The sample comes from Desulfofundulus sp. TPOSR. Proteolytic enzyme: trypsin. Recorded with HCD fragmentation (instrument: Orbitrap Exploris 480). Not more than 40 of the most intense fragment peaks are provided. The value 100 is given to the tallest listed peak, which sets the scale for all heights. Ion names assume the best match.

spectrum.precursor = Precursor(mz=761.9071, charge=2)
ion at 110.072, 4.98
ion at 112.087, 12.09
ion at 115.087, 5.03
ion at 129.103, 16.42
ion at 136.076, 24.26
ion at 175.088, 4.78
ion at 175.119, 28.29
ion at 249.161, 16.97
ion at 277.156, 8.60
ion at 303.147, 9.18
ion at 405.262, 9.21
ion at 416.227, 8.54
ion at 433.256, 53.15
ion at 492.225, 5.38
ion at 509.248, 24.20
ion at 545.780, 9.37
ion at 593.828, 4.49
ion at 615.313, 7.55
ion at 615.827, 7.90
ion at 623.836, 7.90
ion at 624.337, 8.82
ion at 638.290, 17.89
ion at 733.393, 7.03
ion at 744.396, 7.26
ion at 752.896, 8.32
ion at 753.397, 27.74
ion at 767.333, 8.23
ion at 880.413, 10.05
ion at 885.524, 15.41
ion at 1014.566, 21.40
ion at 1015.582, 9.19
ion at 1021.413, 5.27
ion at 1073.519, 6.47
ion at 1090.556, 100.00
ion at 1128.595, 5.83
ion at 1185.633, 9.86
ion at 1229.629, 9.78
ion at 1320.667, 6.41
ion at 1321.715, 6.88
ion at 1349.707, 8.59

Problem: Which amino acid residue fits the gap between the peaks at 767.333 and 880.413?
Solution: Observed 113.080, residue mass 113.084, matched to leucine or isoleucine (L/I).

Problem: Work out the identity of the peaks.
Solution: R-17 immonium (112.087); Y immonium (136.076); y(1) (175.119); a(2) (249.161); b(2) (277.156); a(3) (405.262); b(3)-17 (416.227); b(3) (433.256); y(4)-17 (492.225); y(4) (509.248); y(9)^2 (545.780); y(10)-17^2 (615.313); y(10)^2 (623.836); y(10)^2 M+1 (624.337); y(5) (638.290); parent-18^2 (752.896); parent-17^2 (753.397); y(6) (767.333); y(7) (880.413); b(7) (885.524); b(8) (1014.566); y(9)-17 (1073.519); y(9) (1090.556); b(9) (1128.595); b(10) (1185.633); y(10)-17 (1229.629)

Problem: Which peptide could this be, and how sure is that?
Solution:
1. IYRPILEENGYR | very strong

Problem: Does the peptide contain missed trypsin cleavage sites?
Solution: Zero missed sites.